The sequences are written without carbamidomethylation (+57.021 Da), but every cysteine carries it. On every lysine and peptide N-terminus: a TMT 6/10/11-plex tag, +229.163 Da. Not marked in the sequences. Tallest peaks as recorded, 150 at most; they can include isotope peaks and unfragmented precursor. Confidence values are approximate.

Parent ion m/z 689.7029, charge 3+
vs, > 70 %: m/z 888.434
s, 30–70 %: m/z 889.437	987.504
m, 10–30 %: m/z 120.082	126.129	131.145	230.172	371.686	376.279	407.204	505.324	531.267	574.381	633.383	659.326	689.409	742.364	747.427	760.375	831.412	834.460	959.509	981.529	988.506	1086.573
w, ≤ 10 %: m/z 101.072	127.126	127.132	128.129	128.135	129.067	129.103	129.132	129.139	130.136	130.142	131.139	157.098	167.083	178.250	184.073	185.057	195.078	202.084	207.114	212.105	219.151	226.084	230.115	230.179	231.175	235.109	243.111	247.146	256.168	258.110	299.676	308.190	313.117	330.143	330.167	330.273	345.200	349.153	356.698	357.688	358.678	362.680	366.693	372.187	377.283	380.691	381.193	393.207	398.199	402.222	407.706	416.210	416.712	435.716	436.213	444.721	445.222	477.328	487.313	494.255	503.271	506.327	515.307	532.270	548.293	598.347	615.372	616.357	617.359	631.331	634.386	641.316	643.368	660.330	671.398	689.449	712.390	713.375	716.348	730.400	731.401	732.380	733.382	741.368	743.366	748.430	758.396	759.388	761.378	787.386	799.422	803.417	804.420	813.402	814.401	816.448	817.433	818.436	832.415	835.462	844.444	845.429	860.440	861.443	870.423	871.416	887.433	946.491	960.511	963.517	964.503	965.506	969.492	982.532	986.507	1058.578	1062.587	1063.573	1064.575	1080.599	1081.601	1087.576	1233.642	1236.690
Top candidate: DGEQTAGVVFSNQEK, almost certain, 99%
Mods: only the fixed ones
Calculated mass: 2066.0686 Da
Error: +8.8 ppm
Share of listed intensity explained: 82%
Bonds covered: 14 of 14
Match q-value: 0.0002
Observed mass: 2066.087 Da
Residues whose order the peaks leave open: none
Ion assignments:
- immonium Q, 101.072
- immonium F, 120.082
- tag reporter, 126.129
- tag reporter, 127.126
- tag reporter, 127.132
- tag reporter, 128.129
- tag reporter, 128.135
- int(AG), 129.067
- int(GV-CO), 129.103
- tag reporter, 129.132
- tag reporter, 129.139
- tag reporter, 130.136
- tag reporter, 130.142
- tag reporter, 131.139
- tag reporter, 131.145
- int(GV), 157.098
- int(SN-H2O), 184.073
- int(SN), 202.084
- int(FS-CO), 207.114
- int(QT-H2O), 212.105
- int(VF-CO), 219.151
- int(QT), 230.115
- cleaved tag, 230.172
- cleaved tag M+1, 231.175
- int(FS), 235.109
- int(NQ), 243.111
- int(VF), 247.146
- int(GVV), 256.168
- int(EQ), 258.110
- y3-H2O++, 308.190
- int(SNQ), 330.143
- b1, 345.200
- int(FSN), 349.153
- y1, 376.279
- y1 M+1, 377.283
- b2, 402.222
- y2-H2O, 487.313
- a3, 503.271
- y2, 505.324
- y2 M+1, 506.327
- b3, 531.267
- b3 M+1, 532.270
- y3-H2O, 615.372
- y3-NH3, 616.357
- y3-NH3 M+1, 617.359
- a4, 631.331
- y3, 633.383
- y3 M+1, 634.386
- b4-H2O, 641.316
- b4, 659.326
- b4 M+1, 660.330
- y4-NH3, 730.400
- y4-NH3 M+1, 731.401
- a5, 732.380
- a5 M+1, 733.382
- b5-H2O, 742.364
- b5-H2O M+1, 743.366
- y4, 747.427
- y4 M+1, 748.430
- b5, 760.375
- b5 M+1, 761.378
- a6, 803.417
- a6 M+1, 804.420
- b6-H2O, 813.402
- b6-H2O M+1, 814.401
- y5-H2O, 816.448
- y5-NH3, 817.433
- y5-NH3 M+1, 818.436
- b6, 831.412
- b6 M+1, 832.415
- y5, 834.460
- y5 M+1, 835.462
- a7, 860.440
- a7 M+1, 861.443
- b7-H2O, 870.423
- b7-NH3, 871.416
- b7, 888.434
- b7 M+1, 889.437
- a8, 959.509
- a8 M+1, 960.511
- y6-H2O, 963.517
- y6-NH3, 964.503
- y6-NH3 M+1, 965.506
- b8-H2O, 969.492
- y6, 981.529
- y6 M+1, 982.532
- b8, 987.504
- b8 M+1, 988.506
- a9, 1058.578
- y7-H2O, 1062.587
- y7-NH3, 1063.573
- y7-NH3 M+1, 1064.575
- y7, 1080.599
- y7 M+1, 1081.601
- b9, 1086.573
- b9 M+1, 1087.576
- b10, 1233.642
- y9, 1236.690

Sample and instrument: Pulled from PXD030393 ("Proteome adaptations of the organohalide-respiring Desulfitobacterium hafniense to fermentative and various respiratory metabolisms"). organism=Desulfitobacterium hafniense DCB-2. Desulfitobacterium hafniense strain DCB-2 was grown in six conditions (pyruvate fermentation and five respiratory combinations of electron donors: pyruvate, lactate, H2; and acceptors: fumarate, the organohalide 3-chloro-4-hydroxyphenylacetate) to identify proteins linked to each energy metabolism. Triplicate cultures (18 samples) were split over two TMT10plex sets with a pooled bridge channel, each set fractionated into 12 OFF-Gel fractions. The protein sample was treated with trypsin for digestion. Precursors were fragmented using HCD; instrument: Orbitrap Fusion Lumos.